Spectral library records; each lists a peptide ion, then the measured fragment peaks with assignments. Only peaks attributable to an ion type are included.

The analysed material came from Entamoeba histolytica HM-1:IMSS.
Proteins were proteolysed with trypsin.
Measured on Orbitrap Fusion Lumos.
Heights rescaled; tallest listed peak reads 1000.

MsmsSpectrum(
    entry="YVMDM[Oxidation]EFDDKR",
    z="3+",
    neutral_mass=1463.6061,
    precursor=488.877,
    mass_to_charge=[175.119,235.144,263.139,303.214,392.113,394.110,418.241,446.712,478.711,504.225,533.268,536.224,569.745,601.745,680.336,791.369,809.378,892.414,956.414,1007.443,1071.440],
    intensity=[273,1000,153,625,52,64,117,119,129,144,182,177,177,201,317,53,298,99,77,205,124],
    annotation=["y(1)","a(2)","b(2)","y(2)","DM[Oxidation]E internal","MDM[Oxidation] internal","y(3)","y(7)-CH4SO^2","y(7)^2","y(8)-CH4SO^2","y(4)","y(8)^2","y(9)-CH4SO^2","y(9)^2","y(5)","y(6)-H2O","y(6)","y(7)-CH4SO","y(7)","y(8)-CH4SO","y(8)"]
)
Assignment confidence: 0.99

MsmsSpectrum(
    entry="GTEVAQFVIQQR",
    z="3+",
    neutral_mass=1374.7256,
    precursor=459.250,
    mass_to_charge=[159.076,175.119,270.109,286.151,288.119,303.178,413.227,414.209,431.236,544.320,643.388,790.455,989.551],
    intensity=[115,349,129,87,97,126,119,92,407,1000,305,280,64],
    annotation=["b(2)","y(1)","b(3)-H2O","y(2)-NH3","b(3)","y(2)","y(3)-H2O","y(3)-NH3","y(3)","y(4)","y(5)","y(6)","y(8)"]
)
Assignment confidence: 0.99

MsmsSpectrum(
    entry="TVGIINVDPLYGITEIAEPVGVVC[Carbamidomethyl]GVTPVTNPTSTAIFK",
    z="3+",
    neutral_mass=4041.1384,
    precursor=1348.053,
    mass_to_charge=[294.181,317.128,343.234,353.219,371.228,407.265,412.218,452.286,478.303,484.314,544.312,581.331,598.355,638.351,666.380,680.400,697.426,812.447,864.482,978.524,1022.584,1072.571,1073.076,1079.570,1167.645,1185.647,1242.667,1257.684,1258.669,1275.694,1276.693,1355.754,1376.741,1377.741,1532.839,1585.847,1692.856,1791.929,1898.998,1900.006,1947.999,2144.137],
    intensity=[174,147,89,343,158,65,71,186,70,111,84,126,66,139,104,95,177,131,540,176,108,132,197,304,70,216,144,102,65,998,1000,117,579,602,226,100,336,254,96,161,93,162],
    annotation=["y(2)","VC[Carbamidomethyl]G internal","a(4)","b(4)-H2O","b(4)","y(3)","PVTN internal","PVGVV internal","y(4)","b(5)","PLYGI internal","b(6)-NH3","b(6)","y(12)^2","y(6)","b(7)-NH3","b(7)","b(8)","y(8)","y(9)","b(10)","y(21)^2","y(21)^2 13C","y(10)","b(11)-H2O","b(11)","b(12)","y(12)-H2O","y(12)-NH3","y(12)","y(12) 13C","b(13)","y(13)","y(13) 13C","y(15)","b(15)","y(16)","y(17)","b(18)","b(18) 13C","y(19)","y(21)"]
)
Assignment confidence: 0.99

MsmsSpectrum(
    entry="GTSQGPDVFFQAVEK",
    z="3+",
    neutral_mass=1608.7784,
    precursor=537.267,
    mass_to_charge=[159.076,228.098,258.145,270.109,276.156,299.171,312.156,347.171,356.156,369.179,375.224,398.168,428.215,446.264,494.239,556.310,557.293,574.320,625.258,643.267,721.387,724.326,742.338,868.454],
    intensity=[161,100,200,243,287,91,69,307,78,85,207,80,76,418,122,94,254,374,86,94,1000,160,90,495],
    annotation=["b(2)","b(3)-H2O","y(2)-H2O","GPD internal","y(2)","QAV internal","PDV internal","FQA internal","b(4)-H2O","GPDV internal","y(3)","QGPD internal","QAVE internal","y(4)","FFQA internal","y(5)-H2O","y(5)-NH3","y(5)","b(7)-H2O","b(7)","y(6)","b(8)-H2O","b(8)","y(7)"]
)
Assignment confidence: 0.99

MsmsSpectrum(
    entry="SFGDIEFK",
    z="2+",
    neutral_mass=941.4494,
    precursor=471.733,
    mass_to_charge=[102.055,120.081,129.102,130.086,147.113,201.123,205.097,207.113,215.139,229.118,235.108,243.134,276.171,286.140,294.181,320.125,358.161,405.213,415.182,423.224,433.208,536.307,651.334,708.355,855.422],
    intensity=[11,302,80,44,90,17,13,1000,13,11,72,48,25,58,196,22,12,67,67,52,10,102,40,439,22],
    annotation=["imm(E)","imm(F)","y(1)-H2O","y(1)-NH3","y(1)","DI-CO internal","FG internal","a(2)","IE-CO internal","DI internal","b(2)","IE internal","y(2)-H2O","GDI internal","y(2)","FGD internal","DIE internal","y(3)-H2O","GDIE internal","y(3)","FGDI internal","y(4)","y(5)","y(6)","y(7)"]
)
Assignment confidence: 0.99